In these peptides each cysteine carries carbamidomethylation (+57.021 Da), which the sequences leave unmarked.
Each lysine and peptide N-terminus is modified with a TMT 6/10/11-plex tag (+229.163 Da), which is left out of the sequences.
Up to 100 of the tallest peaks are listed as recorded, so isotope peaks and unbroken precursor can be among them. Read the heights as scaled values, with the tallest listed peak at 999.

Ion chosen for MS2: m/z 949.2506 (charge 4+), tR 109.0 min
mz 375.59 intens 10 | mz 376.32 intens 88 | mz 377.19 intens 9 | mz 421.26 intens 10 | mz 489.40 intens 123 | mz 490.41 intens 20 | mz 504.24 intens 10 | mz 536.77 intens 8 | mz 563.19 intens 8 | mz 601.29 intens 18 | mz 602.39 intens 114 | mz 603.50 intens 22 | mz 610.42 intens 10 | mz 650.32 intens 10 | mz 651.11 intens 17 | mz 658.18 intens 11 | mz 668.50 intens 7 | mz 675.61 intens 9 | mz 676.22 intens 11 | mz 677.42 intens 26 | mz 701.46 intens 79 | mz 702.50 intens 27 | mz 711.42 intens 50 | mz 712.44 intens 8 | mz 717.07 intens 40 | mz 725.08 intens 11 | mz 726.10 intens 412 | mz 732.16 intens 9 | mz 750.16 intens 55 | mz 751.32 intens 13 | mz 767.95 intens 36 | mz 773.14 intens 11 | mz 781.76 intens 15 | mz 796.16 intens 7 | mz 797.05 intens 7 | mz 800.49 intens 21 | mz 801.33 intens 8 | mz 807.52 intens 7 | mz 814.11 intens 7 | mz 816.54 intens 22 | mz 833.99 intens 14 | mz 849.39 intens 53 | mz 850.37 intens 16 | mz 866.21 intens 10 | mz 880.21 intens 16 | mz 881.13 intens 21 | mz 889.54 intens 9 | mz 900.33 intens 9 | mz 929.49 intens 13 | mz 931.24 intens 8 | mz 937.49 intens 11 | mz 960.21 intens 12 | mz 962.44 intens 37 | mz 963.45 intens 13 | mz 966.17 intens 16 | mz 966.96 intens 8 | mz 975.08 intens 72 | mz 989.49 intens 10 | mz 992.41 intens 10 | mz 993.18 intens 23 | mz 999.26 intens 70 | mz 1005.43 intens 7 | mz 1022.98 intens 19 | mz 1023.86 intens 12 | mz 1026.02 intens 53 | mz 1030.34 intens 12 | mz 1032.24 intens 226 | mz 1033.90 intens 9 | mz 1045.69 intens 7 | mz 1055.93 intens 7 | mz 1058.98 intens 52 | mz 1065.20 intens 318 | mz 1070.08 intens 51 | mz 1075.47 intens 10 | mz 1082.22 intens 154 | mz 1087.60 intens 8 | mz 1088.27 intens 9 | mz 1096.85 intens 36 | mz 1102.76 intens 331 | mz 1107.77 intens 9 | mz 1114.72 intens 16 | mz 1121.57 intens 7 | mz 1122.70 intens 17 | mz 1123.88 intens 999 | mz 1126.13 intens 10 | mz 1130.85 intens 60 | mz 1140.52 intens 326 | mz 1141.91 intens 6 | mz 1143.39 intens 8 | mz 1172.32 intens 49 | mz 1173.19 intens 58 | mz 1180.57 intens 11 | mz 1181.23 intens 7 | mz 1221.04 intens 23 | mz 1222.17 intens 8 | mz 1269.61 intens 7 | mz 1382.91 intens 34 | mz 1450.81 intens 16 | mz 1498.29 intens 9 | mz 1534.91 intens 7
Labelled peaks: 376.32 y1 +K, 489.40 y2 +I, 602.39 y3 +L, 701.46 y4 +V, 800.49 y5 +V, 677.42 y10(2+), 726.10 y11(2+) +P, 816.54 y12(2+) +T[+79.9663], 1130.85 y16(2+), 975.08 b14(2+), 1082.22 b16(2+) +DV, 1382.91 b21(2+), 1123.88 b17-H3PO4(2+), 1172.32 b18-H3PO4(2+), 377.19 y1 iso1, 490.41 y2 iso1, 603.50 y3 iso1, 702.50 y4 iso1, 801.33 y5 iso1
Peptide matches:
* DMSPLSETEMALGKDVT[+79.9663]PPPETEVVLIK, 70%
* DMS[+79.9663]PLSETEMALGKDVTPPPETEVVLIK, 15%
* DMSPLS[+79.9663]ETEMALGKDVTPPPETEVVLIK, 10%
Protein: Microtubule-associated protein 4 (MAP4, P27816)
Residues: 505-532
Species: Homo sapiens

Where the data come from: In terms of species, the sample is from Homo sapiens. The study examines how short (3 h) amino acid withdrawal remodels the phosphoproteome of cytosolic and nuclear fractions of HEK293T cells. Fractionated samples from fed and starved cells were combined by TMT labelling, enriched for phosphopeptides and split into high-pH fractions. Sample conditions: strain: HEK293T; material: cells; extract: phosphopeptide enrichment (Fe-NTA); fraction: 6. Digestion was done with trypsin. Fragment spectra were generated by CID and measured on Orbitrap Fusion Lumos. Expect fragment mass errors of up to 0.5 m/z.